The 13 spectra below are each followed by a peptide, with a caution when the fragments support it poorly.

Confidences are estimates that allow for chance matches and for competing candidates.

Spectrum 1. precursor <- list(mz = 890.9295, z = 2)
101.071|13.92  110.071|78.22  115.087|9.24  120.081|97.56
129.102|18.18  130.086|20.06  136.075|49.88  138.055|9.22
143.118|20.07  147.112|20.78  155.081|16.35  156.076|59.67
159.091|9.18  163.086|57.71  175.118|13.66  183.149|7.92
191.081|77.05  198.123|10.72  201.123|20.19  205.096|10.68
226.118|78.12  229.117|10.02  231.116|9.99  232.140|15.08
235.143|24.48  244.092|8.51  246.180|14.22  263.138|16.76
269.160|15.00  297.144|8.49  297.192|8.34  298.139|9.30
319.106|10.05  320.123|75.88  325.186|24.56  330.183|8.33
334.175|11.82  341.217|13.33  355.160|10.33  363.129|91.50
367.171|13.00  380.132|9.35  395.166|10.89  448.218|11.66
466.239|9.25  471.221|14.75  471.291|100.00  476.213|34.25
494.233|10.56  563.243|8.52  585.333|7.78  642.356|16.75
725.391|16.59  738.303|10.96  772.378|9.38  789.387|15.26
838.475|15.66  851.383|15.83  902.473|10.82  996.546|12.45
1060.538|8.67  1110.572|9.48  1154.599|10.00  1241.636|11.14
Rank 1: [Carbamyl]-FGDLSSASAIM[Oxidation]GNPQVK
Assignment confidence: 90%
Could also be: n/a
Precursor mass error: -1.0 ppm
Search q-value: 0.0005
Order taken from the database: G2-D3, S6-A7, S8-A9, P14-Q15
Marked peaks:
ion	m/z
imm. Q	101.071
imm. F	120.081
y1-H2O	129.102
y1-NH3	130.086
y1	147.112
a1	163.086
b1	191.081
y2	246.180
internal M[Oxidation]GN	319.106
internal PQV	325.186
b3	363.129
a4	448.218
y4	471.291
b4	476.213
b5	563.243
y5	585.333
y6	642.356
y7-CH4SO	725.391
y7	789.387
y8-CH4SO	838.475
y8	902.473
y10-CH4SO	996.546
y10	1060.538
y13-CH4SO	1241.636

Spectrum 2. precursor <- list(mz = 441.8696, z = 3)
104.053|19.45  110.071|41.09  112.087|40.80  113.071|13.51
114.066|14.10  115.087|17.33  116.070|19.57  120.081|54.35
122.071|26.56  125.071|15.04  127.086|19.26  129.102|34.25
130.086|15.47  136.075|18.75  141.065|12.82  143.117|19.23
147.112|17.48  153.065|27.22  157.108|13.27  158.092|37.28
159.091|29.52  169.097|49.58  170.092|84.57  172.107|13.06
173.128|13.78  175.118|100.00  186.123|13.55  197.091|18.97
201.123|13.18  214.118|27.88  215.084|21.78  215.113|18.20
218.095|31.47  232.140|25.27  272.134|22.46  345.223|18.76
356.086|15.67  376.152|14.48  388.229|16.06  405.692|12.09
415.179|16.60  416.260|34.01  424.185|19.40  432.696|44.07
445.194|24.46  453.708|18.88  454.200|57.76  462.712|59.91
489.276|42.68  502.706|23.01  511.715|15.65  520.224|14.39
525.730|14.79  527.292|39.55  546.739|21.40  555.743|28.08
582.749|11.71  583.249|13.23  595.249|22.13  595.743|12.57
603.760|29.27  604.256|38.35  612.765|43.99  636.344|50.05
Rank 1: VNADNVGAEALGR + a calcium ion in place of two protons (+37.947 Da) (site open)
Assignment confidence: 90%
Could also be: n/a
Marked peaks:
ion	m/z
imm. R-NH3	112.087
y1-H2O	157.108
y1-NH3	158.092
y1	175.118
a2	186.123
b2-NH3	197.091
b2	214.118
y2-NH3	215.113
y2	232.140
y3	345.223
y8++	405.692
y4	416.260
y9-H2O++	453.708
y9-NH3++	454.200
y9++	462.712
y10-NH3++	511.715
y10++	520.224
y11-H2O++	546.739
y11++	555.743
y5	583.249
y12-H2O++	603.760
y12-NH3++	604.256
y12++	612.765

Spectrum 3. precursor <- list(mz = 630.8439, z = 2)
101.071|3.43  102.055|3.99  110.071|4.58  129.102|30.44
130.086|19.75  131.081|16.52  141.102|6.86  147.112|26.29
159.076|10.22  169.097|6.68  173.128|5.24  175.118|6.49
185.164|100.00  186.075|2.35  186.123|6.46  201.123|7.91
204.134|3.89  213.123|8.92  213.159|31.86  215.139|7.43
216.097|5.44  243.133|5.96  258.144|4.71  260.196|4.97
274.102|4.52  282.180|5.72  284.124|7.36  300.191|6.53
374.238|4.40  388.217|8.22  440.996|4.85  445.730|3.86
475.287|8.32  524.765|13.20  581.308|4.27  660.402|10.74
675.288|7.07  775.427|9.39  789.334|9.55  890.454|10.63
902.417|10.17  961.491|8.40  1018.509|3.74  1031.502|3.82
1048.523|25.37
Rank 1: VLSADDK[Carbamidomethyl]TNIK
Assignment confidence: 75%
Could also be: n/a
Marked peaks:
ion	m/z
y1-H2O	129.102
y1-NH3	130.086
internal SA-CO	131.081
y1	147.112
internal SA	159.076
internal LS-CO	173.128
a2	185.164
internal LS	201.123
b2	213.159
internal TN	216.097
y2	260.196
internal SAD	274.102
b3-H2O	282.180
b3	300.191
y3	374.238
y6++	388.217
y7++	445.730
y4	475.287
y9++	524.765
y10++	581.308
y5	660.402
y6	775.427
y7	890.454
y8	961.491
y9-NH3	1031.502
y9	1048.523

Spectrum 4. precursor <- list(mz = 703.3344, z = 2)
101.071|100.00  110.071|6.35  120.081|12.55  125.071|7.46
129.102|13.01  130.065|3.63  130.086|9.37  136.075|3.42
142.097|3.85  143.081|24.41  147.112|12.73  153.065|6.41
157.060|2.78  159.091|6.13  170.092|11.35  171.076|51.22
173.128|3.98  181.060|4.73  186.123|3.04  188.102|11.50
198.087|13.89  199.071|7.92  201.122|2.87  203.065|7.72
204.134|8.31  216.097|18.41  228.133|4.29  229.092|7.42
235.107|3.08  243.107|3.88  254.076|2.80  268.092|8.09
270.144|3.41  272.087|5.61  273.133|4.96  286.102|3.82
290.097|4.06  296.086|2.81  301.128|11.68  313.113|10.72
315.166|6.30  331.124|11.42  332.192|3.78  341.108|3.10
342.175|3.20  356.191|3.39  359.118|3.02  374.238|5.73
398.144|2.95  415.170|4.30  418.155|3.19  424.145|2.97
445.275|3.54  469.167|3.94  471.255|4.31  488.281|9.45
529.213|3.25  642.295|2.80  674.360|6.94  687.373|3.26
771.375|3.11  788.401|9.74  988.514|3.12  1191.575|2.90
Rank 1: [Carbamidomethyl]-ASDSSINWNNLK
Assignment confidence: 70%
Could also be: n/a
Marked peaks:
ion	m/z
a1	101.071
y1-H2O	129.102
y1-NH3	130.086
y1	147.112
imm. W	159.091
internal SI-CO	173.128
a2	188.102
b2-H2O	198.087
internal SI	201.122
internal SD	203.065
b2	216.097
internal IN	228.133
internal NN	229.092
internal SDS-H2O	272.087
internal NW-CO	273.133
internal SDS	290.097
internal NW	301.128
b3-H2O	313.113
internal SIN	315.166
b3	331.124
internal NNL	342.175
y3	374.238
internal NWN	415.170
b4	418.155
y4-NH3	471.255
y4	488.281
internal NWNN	529.213
y5	674.360
y6-NH3	771.375
y6	788.401
y8	988.514

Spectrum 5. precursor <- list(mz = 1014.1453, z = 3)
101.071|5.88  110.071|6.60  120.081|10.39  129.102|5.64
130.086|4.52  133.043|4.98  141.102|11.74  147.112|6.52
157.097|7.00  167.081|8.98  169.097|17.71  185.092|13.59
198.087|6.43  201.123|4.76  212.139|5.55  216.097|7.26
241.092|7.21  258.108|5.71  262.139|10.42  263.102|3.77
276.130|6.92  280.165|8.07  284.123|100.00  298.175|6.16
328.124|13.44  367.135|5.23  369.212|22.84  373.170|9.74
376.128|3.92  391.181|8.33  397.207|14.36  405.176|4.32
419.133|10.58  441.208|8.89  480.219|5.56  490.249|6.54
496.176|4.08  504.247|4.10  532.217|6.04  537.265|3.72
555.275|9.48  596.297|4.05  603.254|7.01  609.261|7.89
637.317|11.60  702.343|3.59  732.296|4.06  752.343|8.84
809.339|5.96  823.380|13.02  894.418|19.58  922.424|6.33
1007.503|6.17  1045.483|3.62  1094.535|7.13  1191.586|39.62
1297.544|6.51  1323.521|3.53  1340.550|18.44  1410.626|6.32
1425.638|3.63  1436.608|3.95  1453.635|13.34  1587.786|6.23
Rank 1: [Carbamyl]-SQC[Carbamidomethyl]LAEIEHDNIPADLPSIAADFVEDK
Assignment confidence: 85%
Could also be: n/a
Precursor mass error: +0.3 ppm
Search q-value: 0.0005
Order taken from the database: S1-C3, I7-N11, P13-L16
Marked peaks:
ion	m/z
imm. Q	101.071
imm. H	110.071
imm. F	120.081
y1-H2O	129.102
y1-NH3	130.086
imm. C(cam)	133.043
internal PA-CO	141.102
y1	147.112
internal PS-CO	157.097
internal PS-H2O	167.081
internal PA	169.097
internal PS	185.092
internal SI	201.123
b2-H2O	241.092
internal AAD	258.108
y2	262.139
internal DF	263.102
internal LPS-H2O	280.165
internal PAD	284.123
internal LPS	298.175
internal HDN	367.135
internal PSIA	369.212
y3-H2O	373.170
y3	391.181
internal IPAD	397.207
internal AADF	405.176
b3	419.133
internal HDNI	480.219
y4	490.249
internal EHDN	496.176
b4	532.217
internal PSIAAD	555.275
y11++	596.297
b5	603.254
y5	637.317
b6	732.296
y6	752.343
y7	823.380
y8	894.418
y9	1007.503
y10	1094.535
y11	1191.586
b11-NH3	1323.521
b11	1340.550
a12	1425.638
b12-NH3	1436.608
b12	1453.635
y15	1587.786

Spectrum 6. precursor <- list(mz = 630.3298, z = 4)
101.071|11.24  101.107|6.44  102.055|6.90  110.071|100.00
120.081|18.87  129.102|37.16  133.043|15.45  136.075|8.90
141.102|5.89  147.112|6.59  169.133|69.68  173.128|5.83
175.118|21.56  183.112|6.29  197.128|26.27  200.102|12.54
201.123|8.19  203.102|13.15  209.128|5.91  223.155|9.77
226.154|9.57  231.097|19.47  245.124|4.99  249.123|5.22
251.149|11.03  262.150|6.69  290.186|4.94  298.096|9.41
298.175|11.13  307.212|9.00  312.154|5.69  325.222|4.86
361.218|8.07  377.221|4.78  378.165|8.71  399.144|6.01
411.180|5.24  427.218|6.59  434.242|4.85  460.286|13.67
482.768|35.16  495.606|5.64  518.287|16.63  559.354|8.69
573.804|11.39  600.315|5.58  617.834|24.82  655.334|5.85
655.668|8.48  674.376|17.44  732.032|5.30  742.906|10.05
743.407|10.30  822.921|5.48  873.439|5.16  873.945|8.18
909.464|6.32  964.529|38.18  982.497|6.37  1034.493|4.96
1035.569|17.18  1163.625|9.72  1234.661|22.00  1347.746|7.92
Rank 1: KPVTEFATC[Carbamidomethyl]HLAQAPNH[Carbamidomethyl]VVVSR
Assignment confidence: 90%
Could also be: n/a
Precursor mass error: -0.4 ppm
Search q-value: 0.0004
Order taken from the database: K1-P2, T4-E5, F6-A7
Marked peaks:
ion	m/z
imm. Q	101.071
a1	101.107
imm. E	102.055
imm. H	110.071
imm. F	120.081
imm. C(cam)	133.043
internal PV-CO	169.133
internal VT-CO	173.128
y1	175.118
internal VT-H2O	183.112
internal PV	197.128
internal AQ	200.102
internal VT	201.123
internal TE-CO	203.102
b2-NH3	209.128
internal HL-CO	223.155
b2	226.154
internal TE	231.097
y2-NH3	245.124
internal HL	251.149
y2	262.150
internal C[Carbamidomethyl]H	298.096
internal PVT	298.175
b3-H2O	307.212
b3	325.222
y3	361.218
y6++	377.221
internal TEF	378.165
internal TC[Carbamidomethyl]H	399.144
internal C[Carbamidomethyl]HL	411.180
internal PVTE	427.218
y7++	434.242
y4	460.286
y8++	482.768
y13+++	495.606
y9++	518.287
y5	559.354
y10-NH3++	573.804
y11++	617.834
y17+++	655.334
y17+++ iso1	655.668
y12++	674.376
y19+++	732.032
y13++	742.906
y13++ iso1	743.407
y14++	822.921
y15++	873.439
y15++ iso1	873.945
y8	964.529
y17++	982.497
b9	1034.493
y9	1035.569
y10	1163.625
y11	1234.661
y12	1347.746

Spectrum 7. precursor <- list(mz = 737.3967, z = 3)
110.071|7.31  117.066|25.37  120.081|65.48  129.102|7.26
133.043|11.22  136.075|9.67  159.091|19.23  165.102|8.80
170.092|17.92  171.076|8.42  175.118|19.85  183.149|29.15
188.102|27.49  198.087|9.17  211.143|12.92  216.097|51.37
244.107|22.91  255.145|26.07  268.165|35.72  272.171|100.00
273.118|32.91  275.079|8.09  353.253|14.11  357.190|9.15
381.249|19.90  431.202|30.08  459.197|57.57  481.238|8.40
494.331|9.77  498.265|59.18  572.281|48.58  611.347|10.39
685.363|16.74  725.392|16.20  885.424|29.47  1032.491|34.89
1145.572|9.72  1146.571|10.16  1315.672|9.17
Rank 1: [Carbamidomethyl]-SAGWIIPIGLLFC[Carbamidomethyl]NLPEPR
Assignment confidence: 75%
Could also be: n/a
Marked peaks:
ion	m/z
a1	117.066
imm. F	120.081
imm. C(cam)	133.043
imm. W	159.091
y1	175.118
internal IP-CO	183.149
a2	188.102
b2-H2O	198.087
internal IP	211.143
b2	216.097
internal GW	244.107
y2-NH3	255.145
internal PIG	268.165
y2	272.171
b3	273.118
internal C[Carbamidomethyl]N	275.079
internal GWI	357.190
internal IPIG	381.249
a4	431.202
b4	459.197
y4-NH3	481.238
internal PIGLL	494.331
y4	498.265
b5	572.281
y5	611.347
b6	685.363
y6	725.392
y7	885.424
y8	1032.491
y9	1145.572
y9 iso1	1146.571
y11	1315.672

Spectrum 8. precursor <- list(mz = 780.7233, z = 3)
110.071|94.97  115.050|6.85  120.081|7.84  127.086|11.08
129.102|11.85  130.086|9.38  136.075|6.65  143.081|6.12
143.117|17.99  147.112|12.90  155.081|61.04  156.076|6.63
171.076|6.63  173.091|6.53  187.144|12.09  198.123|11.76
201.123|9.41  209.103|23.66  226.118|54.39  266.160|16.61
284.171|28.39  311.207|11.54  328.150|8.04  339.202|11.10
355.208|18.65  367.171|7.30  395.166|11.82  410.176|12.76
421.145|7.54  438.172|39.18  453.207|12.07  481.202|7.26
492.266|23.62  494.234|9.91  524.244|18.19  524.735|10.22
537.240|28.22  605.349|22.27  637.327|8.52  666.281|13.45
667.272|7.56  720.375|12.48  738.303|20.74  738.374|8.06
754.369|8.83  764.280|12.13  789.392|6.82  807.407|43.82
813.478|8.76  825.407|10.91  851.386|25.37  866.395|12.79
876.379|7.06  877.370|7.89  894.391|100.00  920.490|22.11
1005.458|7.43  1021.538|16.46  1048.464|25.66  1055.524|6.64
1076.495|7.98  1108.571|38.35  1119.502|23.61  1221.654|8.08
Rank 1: [Carbamyl]-AADHVEDLPGALSTLSDLHAHK
Assignment confidence: 80%
Could also be: n/a
Marked peaks:
ion	m/z
imm. H	110.071
b1	115.050
internal PG-CO	127.086
y1-H2O	129.102
y1-NH3	130.086
y1	147.112
internal PG	155.081
internal LS	201.123
internal HA	209.103
internal PGA	226.118
y2-H2O	266.160
y2	284.171
internal LPGA	339.202
y3	355.208
a4	410.176
b4	438.172
internal SDLH	453.207
internal DHVE	481.202
y4	492.266
b10++	524.735
b5	537.240
y5	605.349
b6	666.281
y6	720.375
y7-H2O	789.392
y7	807.407
a8	866.395
b8-H2O	876.379
b8	894.391
y8	920.490
y9	1021.538
b10	1048.464
y10	1108.571
b11	1119.502
y11	1221.654

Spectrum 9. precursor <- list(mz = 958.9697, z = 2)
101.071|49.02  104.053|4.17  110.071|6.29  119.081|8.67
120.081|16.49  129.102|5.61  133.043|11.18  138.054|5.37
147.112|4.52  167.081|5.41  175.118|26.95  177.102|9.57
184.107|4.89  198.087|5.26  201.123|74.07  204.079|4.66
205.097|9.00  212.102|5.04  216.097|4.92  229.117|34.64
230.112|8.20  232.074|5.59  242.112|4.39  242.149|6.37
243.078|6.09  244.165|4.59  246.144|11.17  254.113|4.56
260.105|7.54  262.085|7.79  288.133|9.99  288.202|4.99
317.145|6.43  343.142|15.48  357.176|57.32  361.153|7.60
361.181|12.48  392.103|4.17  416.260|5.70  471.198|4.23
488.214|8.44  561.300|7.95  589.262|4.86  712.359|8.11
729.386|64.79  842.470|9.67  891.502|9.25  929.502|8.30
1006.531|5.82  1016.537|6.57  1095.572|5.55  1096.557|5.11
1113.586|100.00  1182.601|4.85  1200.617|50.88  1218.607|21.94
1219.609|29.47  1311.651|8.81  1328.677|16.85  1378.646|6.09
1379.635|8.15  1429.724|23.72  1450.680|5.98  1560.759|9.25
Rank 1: DIQMTQSPSSLPASLGER
Assignment confidence: 99%
Could also be: n/a
Precursor mass error: -3.2 ppm
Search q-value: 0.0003
Order taken from the database: D1-I2, P12-A13, S14-L15, G16-E17
Marked peaks:
ion	m/z
imm. Q	101.071
imm. M	104.053
y1	175.118
internal QS-H2O	198.087
a2	201.123
internal TQ-H2O	212.102
internal QS	216.097
b2	229.117
internal TQ	230.112
internal IQ	242.149
internal QM	260.105
internal TQS	317.145
internal QMT-H2O	343.142
b3	357.176
internal QMT	361.153
y3	361.181
b4	488.214
y5	561.300
b5	589.262
y7-NH3	712.359
y7	729.386
y8	842.470
y9	929.502
y10	1016.537
y11-H2O	1095.572
y11-NH3	1096.557
y11	1113.586
y12-H2O	1182.601
y12	1200.617
y13-NH3	1311.651
y13	1328.677
y14	1429.724
y15	1560.759

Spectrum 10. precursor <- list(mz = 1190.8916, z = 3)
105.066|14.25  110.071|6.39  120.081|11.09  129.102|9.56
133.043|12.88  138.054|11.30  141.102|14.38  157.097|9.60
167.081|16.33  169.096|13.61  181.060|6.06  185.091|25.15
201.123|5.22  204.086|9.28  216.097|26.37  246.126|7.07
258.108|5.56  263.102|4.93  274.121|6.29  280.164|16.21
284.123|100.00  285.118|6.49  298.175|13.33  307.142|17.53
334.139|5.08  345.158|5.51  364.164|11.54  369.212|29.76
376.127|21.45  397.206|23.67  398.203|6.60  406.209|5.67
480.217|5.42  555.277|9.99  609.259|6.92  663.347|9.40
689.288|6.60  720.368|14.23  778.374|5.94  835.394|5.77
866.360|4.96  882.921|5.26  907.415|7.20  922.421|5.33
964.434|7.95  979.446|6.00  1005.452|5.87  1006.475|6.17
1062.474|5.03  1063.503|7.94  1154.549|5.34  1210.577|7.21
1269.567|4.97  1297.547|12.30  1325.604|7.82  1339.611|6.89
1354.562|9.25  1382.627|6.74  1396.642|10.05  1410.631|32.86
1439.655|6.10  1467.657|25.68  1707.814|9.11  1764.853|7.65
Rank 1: SQC[Carbamidomethyl]LAEIEHDNIPADLPSIAADFVEDKE[Carbamidomethyl]VC[Carbamidomethyl]K
Assignment confidence: 20%
Could also be: SQC[Carbamidomethyl]LAEIEHDNIPADLPSIAADFVEDK[Carbamidomethyl]EVC[Carbamidomethyl]K, probability 20%; SQC[Carbamidomethyl]LAEIEHDNIPADLPSIAADFVE[Carbamidomethyl]DKEVC[Carbamidomethyl]K, probability 15%; SQC[Carbamidomethyl]LAEIEHDNIPADLPSIAADFVED[Carbamidomethyl]KEVC[Carbamidomethyl]K, probability 15%
The peaks do not settle the modification site.
Marked peaks (best match):
ion	m/z
imm. H	110.071
imm. F	120.081
y1-H2O	129.102
imm. C(cam)	133.043
b2	216.097
internal AAD	258.108
internal LPS-H2O	280.164
internal PAD	284.123
internal LPS	298.175
y2	307.142
internal ADF	334.139
internal C[Carbamidomethyl]LA	345.158
internal PSIA	369.212
b3	376.127
internal IPAD	397.206
y3	406.209
internal HDNI	480.217
internal PSIAAD	555.277
b6	689.288
y5	720.368
y6	835.394
y15++	882.921
y7	964.434
y8	1063.503
y9	1210.577
b11	1297.547
y10	1325.604
a12	1382.627
y11	1396.642
b12	1410.631
y12	1467.657
y15	1764.853

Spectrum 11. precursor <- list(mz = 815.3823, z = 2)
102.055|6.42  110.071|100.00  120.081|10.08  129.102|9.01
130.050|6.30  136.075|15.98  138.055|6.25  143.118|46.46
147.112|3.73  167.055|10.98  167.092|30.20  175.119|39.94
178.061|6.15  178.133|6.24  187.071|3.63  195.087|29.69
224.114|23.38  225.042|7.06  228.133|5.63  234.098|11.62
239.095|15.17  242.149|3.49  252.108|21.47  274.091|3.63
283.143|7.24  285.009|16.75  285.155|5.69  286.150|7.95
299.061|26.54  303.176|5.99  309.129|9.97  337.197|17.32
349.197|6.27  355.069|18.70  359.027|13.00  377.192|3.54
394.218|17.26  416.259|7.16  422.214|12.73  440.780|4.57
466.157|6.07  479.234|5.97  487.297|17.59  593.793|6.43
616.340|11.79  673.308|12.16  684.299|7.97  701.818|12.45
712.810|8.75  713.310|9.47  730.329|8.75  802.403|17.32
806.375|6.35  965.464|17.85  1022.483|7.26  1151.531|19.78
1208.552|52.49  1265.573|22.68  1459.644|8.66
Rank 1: [Carbamidomethyl]-IGGHGGEYGEEALQR
Assignment confidence: 75%
Could also be: n/a
Marked peaks:
ion	m/z
imm. E	102.055
imm. H	110.071
imm. Y	136.075
a1	143.118
internal GH-CO	167.092
y1	175.119
internal GE	187.071
internal GH	195.087
b2	228.133
internal LQ	242.149
internal GGH	252.108
b3	285.155
y2-NH3	286.150
y2	303.176
internal GGHG	309.129
a4	394.218
y3	416.259
b4	422.214
b5	479.234
y4	487.297
y5	616.340
y12++	673.308
y13++	701.818
y14++	730.329
y7	802.403
p-H2O++	806.375
y8	965.464
y10	1151.531
y11	1208.552
y14	1459.644

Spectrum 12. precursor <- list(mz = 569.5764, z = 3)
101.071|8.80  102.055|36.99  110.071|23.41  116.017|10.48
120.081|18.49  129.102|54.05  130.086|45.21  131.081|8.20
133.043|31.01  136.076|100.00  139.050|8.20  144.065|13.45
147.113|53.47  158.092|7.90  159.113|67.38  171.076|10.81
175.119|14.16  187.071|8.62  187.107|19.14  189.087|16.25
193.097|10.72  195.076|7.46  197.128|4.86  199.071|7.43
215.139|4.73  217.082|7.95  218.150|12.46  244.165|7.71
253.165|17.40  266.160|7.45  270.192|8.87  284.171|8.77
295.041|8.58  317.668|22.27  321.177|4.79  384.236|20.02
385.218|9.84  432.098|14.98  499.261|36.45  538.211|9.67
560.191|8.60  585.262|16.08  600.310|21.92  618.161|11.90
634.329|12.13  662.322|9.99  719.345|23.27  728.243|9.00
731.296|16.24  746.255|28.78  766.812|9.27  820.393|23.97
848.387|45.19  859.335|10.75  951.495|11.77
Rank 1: LRDNYGELADC[Carbamidomethyl]C[Carbamidomethyl]AK with a sodium ion in place of a proton (+21.982 Da); the site is not settled
Assignment confidence: 90%
Could also be: n/a
Marked peaks:
ion	m/z
imm. E	102.055
y1-H2O	129.102
y1-NH3	130.086
imm. C(cam)	133.043
imm. Y	136.076
y1	147.113
internal GE	187.071
y2	218.150
b2-NH3	253.165
b2	270.192
b3	385.218
b4	499.261
y4	538.211
b10++	585.262
a5	634.329
b5	662.322
b6	719.345
y6-H2O	728.243
y6	746.255
a7	820.393
b7	848.387
y7	859.335

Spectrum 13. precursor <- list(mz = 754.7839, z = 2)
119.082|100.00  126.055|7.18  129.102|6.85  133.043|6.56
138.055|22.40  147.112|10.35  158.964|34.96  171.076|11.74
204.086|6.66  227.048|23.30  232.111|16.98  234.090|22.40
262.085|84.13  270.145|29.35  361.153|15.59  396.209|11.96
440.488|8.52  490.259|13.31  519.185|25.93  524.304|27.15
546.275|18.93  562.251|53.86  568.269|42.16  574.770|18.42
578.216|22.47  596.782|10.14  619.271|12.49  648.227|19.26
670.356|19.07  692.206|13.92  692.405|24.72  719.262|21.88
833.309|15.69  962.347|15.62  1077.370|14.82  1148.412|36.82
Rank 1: TC[Carbamidomethyl]VADENAEN[Ammonia-loss]C[Carbamidomethyl]DK
Assignment confidence: 75%
Could also be: n/a
Marked peaks:
ion	m/z
y1-H2O	129.102
imm. C(cam)	133.043
y1	147.112
a2	234.090
b2	262.085
b3	361.153
y4	519.185
y5	648.227
y6	719.262
y7	833.309
y8	962.347
y9	1077.370
y10	1148.412

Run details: Sample source (organism): Rattus norvegicus. Scent marks, urine or clitoral gland extracts diluted in 25 mM ammonium bicarbonate, in-solution trypsin digestion; nanoLC C18 (50 cm) 3-40% acetonitrile gradient, Q Exactive or Q Exactive HF, DDA top-10 HCD, label-free quantification. Digest: trypsin.